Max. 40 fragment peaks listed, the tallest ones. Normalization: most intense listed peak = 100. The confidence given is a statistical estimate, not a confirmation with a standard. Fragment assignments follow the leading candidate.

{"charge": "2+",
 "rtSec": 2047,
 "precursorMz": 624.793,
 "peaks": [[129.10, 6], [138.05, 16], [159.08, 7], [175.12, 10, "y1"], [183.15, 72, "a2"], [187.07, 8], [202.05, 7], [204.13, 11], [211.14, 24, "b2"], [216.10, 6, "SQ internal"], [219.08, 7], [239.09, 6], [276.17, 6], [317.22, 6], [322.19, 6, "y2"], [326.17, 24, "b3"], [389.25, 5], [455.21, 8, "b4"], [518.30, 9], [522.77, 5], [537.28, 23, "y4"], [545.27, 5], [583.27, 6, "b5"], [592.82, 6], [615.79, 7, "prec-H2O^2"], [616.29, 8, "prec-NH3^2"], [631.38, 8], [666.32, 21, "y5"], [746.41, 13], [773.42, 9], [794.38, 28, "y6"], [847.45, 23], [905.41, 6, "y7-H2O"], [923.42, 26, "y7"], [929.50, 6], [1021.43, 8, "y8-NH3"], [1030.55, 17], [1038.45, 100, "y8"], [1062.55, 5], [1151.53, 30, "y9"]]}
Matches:
1) PLDEQESQFR: almost certain, 99%
Calculated monoisotopic mass: 1247.5782 Da | Explained intensity: 68% | Bonds covered: 8 of 9 | Protein: YLP motif-containing protein 1 (YLPM1, P49750) | Residues: 1315-1324 | Organism: Homo sapiens | Order not shown by the fragments: S7-Q8

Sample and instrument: Derived from Homo sapiens. Proteins were proteolysed with trypsin. Spectra were acquired by HCD fragmentation.